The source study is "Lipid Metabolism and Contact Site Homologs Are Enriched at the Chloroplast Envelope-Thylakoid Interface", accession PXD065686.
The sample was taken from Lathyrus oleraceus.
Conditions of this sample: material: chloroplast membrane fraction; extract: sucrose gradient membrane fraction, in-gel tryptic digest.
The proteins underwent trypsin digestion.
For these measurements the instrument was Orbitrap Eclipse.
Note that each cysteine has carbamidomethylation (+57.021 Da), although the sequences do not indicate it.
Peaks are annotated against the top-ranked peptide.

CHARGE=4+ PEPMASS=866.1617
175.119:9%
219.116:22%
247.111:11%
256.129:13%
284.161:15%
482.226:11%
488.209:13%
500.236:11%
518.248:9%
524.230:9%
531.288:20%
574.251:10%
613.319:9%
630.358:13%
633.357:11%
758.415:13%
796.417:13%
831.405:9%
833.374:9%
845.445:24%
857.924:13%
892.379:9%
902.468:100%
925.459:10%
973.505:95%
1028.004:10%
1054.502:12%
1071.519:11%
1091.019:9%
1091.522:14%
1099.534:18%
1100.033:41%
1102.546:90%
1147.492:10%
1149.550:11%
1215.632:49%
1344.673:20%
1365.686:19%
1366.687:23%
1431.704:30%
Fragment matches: a_2 = 219.116, b_2 = 247.111, y_6 = 633.357, y_7 = 796.417, y_8 = 925.459, y_9 = 1054.502, y_21-NH3++ = 1091.019, y_21-NH3++ 13C = 1091.522, y_21++ = 1099.534, y_21++ 13C = 1100.033, b_12-H2O = 1147.492, y_12 = 1365.686, y_12 13C = 1366.687
Suggested sequence: M(+15.99)VGESADSVTATVGSGSSNNKTPTLEEYGTNLTK (60%)